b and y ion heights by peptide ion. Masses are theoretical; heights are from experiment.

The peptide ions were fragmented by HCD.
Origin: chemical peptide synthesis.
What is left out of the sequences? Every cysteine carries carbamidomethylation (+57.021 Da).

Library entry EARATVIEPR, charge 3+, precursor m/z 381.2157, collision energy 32
* [136.589,15] = y2^2
* [175.119,239] = y1
* [257.653,11] = y4^2
* [272.172,999] = y2
* [357.188,28] = b3
* [401.214,191] = y3
* [428.225,22] = b4
* [484.264,19] = b9^2
* [506.799,18] = y9^2
* [514.298,355] = y4
* [529.273,190] = b5
* [613.367,41] = y5
* [628.341,155] = b6
* [741.425,23] = b7

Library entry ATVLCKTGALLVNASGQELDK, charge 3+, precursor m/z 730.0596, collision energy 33
* [147.113,161] = y1
* [173.092,145] = b2
* [262.140,226] = y2
* [272.160,158] = b3
* [375.224,194] = y3
* [385.245,117] = b4
* [451.742,69] = b9^2
* [504.266,186] = y4
* [508.284,81] = b10^2
* [545.275,105] = b5
* [564.826,40] = b11^2
* [632.325,161] = y5
* [673.370,50] = b6
* [689.346,437] = y6
* [706.900,36] = b14^2
* [774.418,61] = b7
* [776.378,739] = y7
* [831.439,91] = b8
* [847.416,494] = y8
* [902.467,488] = y17^2
* [902.476,488] = b9
* [959.009,22] = y18^2
* [961.458,999] = y9
* [1015.560,532] = b10
* [1060.527,387] = y10
* [1128.645,212] = b11
* [1173.611,74] = y11
* [1227.713,26] = b12
* [1286.695,34] = y12

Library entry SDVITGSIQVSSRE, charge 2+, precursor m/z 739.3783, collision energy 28
* [148.060,18] = y1
* [203.066,90] = b2
* [302.135,903] = b3
* [304.162,30] = y2
* [391.194,85] = y3
* [415.219,194] = b4
* [453.238,6] = y8^2
* [478.226,308] = y4
* [516.266,144] = b5
* [532.273,65] = y10^2
* [573.288,29] = b6
* [577.294,184] = y5
* [588.815,84] = y11^2
* [638.349,20] = y12^2
* [660.320,49] = b7
* [665.852,7] = b13^2
* [705.353,320] = y6
* [773.404,17] = b8
* [818.437,145] = y7
* [901.463,19] = b9
* [905.469,184] = y8
* [962.490,705] = y9
* [1000.531,29] = b10
* [1063.538,999] = y10
* [1087.563,8] = b11
* [1176.622,212] = y11
* [1275.690,12] = y12

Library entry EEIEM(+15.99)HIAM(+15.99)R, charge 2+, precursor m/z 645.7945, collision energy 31
* [175.119,297] = y1
* [259.092,999] = b2
* [322.154,177] = y2
* [372.177,225] = b3
* [393.191,790] = y3
* [395.689,229] = y6^2
* [460.210,142] = y7^2
* [501.219,137] = b4
* [506.276,524] = y4
* [516.752,661] = y8^2
* [581.273,122] = y9^2
* [643.334,716] = y5
* [648.255,86] = b5
* [785.313,153] = b6
* [790.370,222] = y6
* [898.398,180] = b7
* [919.412,352] = y7
* [969.435,75] = b8
* [1032.496,93] = y8

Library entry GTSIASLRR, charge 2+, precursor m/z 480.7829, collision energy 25
* [159.076,126] = b2
* [175.119,999] = y1
* [246.108,170] = b3
* [266.172,67] = y4^2
* [301.690,99] = y5^2
* [331.220,33] = y2
* [358.232,182] = y6^2
* [359.193,121] = b4
* [401.748,571] = y7^2
* [430.230,54] = b5
* [444.304,70] = y3
* [452.272,100] = y8^2
* [531.336,249] = y4
* [602.373,463] = y5
* [715.457,54] = y6
* [786.447,848] = b8
* [802.489,74] = y7

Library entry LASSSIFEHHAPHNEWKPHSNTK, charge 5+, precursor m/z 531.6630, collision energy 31
* [147.113,210] = y1
* [185.128,667] = b2
* [248.160,121] = y2
* [342.177,252] = y6^2
* [449.235,152] = y4
* [492.244,249] = y12^3
* [499.264,174] = y8^2
* [553.262,233] = b15^3
* [561.610,281] = y14^3
* [563.786,84] = y9^2
* [586.294,100] = y5
* [607.296,415] = y15^3
* [620.807,259] = y10^2
* [650.310,291] = y16^3
* [683.347,532] = y6
* [689.337,237] = y11^2
* [699.333,970] = y17^3
* [737.028,316] = y18^3
* [737.863,276] = y12^2
* [766.038,999] = y19^3
* [773.381,221] = y13^2
* [795.049,585] = y20^3
* [824.060,280] = y21^3
* [841.911,183] = y14^2
* [910.440,130] = y15^2
* [997.521,74] = y8
* [1048.496,100] = y17^2

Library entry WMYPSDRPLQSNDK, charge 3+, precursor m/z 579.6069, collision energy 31
* [147.113,114] = y1
* [262.140,44] = y2
* [318.127,151] = b2
* [463.215,43] = y4
* [479.259,63] = y8^2
* [481.190,13] = b3
* [628.815,999] = y11^2
* [710.347,715] = y12^2
* [775.867,232] = y13^2
* [801.410,48] = y7
* [957.511,60] = y8
* [1159.570,54] = y10
* [1256.623,71] = y11

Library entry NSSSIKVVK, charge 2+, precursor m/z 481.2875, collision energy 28
* [147.113,369] = y1
* [202.082,500] = b2
* [246.181,140] = y2
* [289.114,35] = b3
* [337.234,36] = y6^2
* [345.250,87] = y3
* [376.146,23] = b4
* [380.750,176] = y7^2
* [424.266,542] = y8^2
* [473.345,98] = y4
* [489.230,17] = b5
* [586.429,113] = y5
* [617.325,27] = b6
* [673.461,410] = y6
* [716.394,169] = b7
* [760.493,999] = y7
* [815.462,214] = b8
* [847.525,243] = y8

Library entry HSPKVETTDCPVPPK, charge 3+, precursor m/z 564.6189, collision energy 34
* [147.113,179] = y1
* [225.098,256] = b2
* [244.166,362] = y2
* [275.161,56] = b5^2
* [341.218,999] = y3
* [498.243,97] = b9^2
* [537.340,27] = y5
* [578.259,196] = b10^2
* [626.785,67] = b11^2
* [676.319,64] = b12^2
* [678.357,29] = b6
* [697.370,70] = y6
* [724.846,22] = b13^2
* [812.397,57] = y7
* [913.445,82] = y8
* [995.479,23] = b9
* [1014.492,90] = y9
* [1143.535,24] = y10
* [1155.510,31] = b10

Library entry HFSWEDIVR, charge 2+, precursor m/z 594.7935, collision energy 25
* [175.119,56] = y1
* [274.187,11] = y2
* [285.135,728] = b2
* [372.167,56] = b3
* [387.271,128] = y3
* [409.214,5] = y6^2
* [502.298,46] = y4
* [526.264,23] = y8^2
* [558.246,14] = b4
* [631.341,48] = y5
* [687.289,20] = b5
* [802.315,82] = b6
* [817.420,131] = y6
* [904.452,999] = y7
* [915.400,27] = b7
* [1014.468,30] = b8
* [1051.521,468] = y8